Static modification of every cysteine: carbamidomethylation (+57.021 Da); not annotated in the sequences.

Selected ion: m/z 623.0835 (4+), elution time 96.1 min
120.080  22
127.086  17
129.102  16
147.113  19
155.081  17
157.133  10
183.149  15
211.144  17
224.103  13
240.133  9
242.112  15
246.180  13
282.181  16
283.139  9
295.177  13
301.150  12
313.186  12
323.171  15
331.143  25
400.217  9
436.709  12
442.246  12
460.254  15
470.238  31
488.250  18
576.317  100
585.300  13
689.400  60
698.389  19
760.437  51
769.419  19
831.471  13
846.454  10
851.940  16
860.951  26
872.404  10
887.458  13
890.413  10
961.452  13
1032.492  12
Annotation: 147.113 y(1), 246.180 y(2), 576.317 y(5), 689.400 y(6), 760.437 y(7), 831.471 y(8), 860.951 y(18)(2+), 155.081 b(2), 242.112 b(3), 488.250 b(5), 585.300 b(6), 698.389 b(7), 769.419 b(8), 129.102 y(1)-H2O, 851.940 y(18)-H2O(2+), 887.458 y(19)-H2O(2+), 224.103 b(3)-H2O, 323.171 b(4)-H2O, 470.238 b(5)-H2O, 127.086 a(2), 460.254 a(5), 183.149 int(PL-CO), 211.144 int(PL), 282.181 int(PLA), 301.150 int(GTAA), 313.186 int(AALG), 331.143 int(LGC), 400.217 int(PSSK), 120.080 imm. F
Best candidate: GPSVFPLAPSSKSTSGGTAALGCLVK
Probability: 90%
Modified residues: only the fixed ones | Elemental formula: C109H181N29O35S | Calculated monoisotopic mass: 2488.2996 Da | Mass error: +2.1 ppm | Matched intensity: 84% | Bond coverage: 12 of 25 | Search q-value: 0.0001 | Observed mass: 2488.305 Da

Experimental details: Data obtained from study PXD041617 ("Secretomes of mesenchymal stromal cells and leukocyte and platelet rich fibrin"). In terms of species, the sample is from Homo sapiens. The sample: material: L-PRF conditioned medium; extract: conditioned medium, 3 kDa ultrafiltration. The protease used was trypsin. For these measurements the instrument was LTQ Orbitrap Elite and fragmentation was done by HCD.